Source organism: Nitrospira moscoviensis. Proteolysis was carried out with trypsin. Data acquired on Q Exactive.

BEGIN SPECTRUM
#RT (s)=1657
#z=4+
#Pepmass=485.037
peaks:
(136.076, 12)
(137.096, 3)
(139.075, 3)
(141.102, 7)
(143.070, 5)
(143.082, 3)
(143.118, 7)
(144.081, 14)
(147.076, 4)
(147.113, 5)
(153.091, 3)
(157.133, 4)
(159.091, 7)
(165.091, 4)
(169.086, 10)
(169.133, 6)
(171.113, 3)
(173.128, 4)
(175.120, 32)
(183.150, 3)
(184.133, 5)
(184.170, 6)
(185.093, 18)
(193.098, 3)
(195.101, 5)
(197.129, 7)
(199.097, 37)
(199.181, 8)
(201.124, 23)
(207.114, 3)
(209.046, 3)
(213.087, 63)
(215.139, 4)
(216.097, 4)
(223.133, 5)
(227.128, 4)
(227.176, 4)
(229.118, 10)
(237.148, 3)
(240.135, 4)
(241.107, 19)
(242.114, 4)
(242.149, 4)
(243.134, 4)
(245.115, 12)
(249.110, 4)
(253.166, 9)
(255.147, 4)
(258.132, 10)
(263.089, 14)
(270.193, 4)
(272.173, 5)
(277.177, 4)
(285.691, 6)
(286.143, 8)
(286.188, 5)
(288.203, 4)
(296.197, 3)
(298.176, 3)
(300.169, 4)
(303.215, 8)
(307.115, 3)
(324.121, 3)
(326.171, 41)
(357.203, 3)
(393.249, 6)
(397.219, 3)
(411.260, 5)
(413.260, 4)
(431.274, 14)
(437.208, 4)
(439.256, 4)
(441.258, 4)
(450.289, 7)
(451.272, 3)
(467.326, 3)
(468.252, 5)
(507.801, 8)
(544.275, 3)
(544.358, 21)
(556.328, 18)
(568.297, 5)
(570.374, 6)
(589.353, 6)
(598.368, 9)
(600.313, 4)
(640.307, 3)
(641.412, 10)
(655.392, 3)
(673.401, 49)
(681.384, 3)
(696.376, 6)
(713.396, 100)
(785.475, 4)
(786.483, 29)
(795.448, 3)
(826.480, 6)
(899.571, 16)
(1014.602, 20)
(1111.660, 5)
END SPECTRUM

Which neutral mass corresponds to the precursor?
1936.119 Da, the result of (m/z minus 1.00728) times 4.

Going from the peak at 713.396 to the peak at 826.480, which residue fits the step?
The gap comes to 113.084. The residue that fits is leucine or isoleucine (L/I), residue mass 113.084.

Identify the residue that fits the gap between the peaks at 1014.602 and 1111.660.
Gap of 97.058 observed, consistent with residue mass 97.053 for proline (P).

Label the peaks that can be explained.
175.120 = y1; 303.215 = y2; 431.274 = y3; 544.358 = y4; 673.401 = y5; 786.483 = y6; 899.571 = y7; 450.289 = y7++; 1014.602 = y8; 507.801 = y8++; 1111.660 = y9; 556.328 = y9++; 270.193 = b2; 598.368 = b5; 713.396 = b6; 357.203 = b6++; 826.480 = b7; 286.188 = y2-NH3; 413.260 = y3-H2O; 655.392 = y5-H2O; 253.166 = b2-NH3; 696.376 = b6-NH3; 570.374 = a5; 185.093 = internal PD-CO; 199.181 = internal LI-CO; 201.124 = internal ID-CO; 213.087 = internal PD; 215.139 = internal IE-CO; 216.097 = internal TN; 227.176 = internal LI; 229.118 = internal ID; 242.149 = internal IQ; 243.134 = internal IE; 326.171 = internal DIP; 439.256 = internal IDIP; 568.297 = internal PDLIE; 681.384 = internal PDLIEI

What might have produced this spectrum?
1) IRTNIDIPDLIEIQKR (prob. 99%)

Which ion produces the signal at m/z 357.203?
The identity of the m/z 357.203 peak is b6++: the first 6 residues (IRTNID), charge 2+.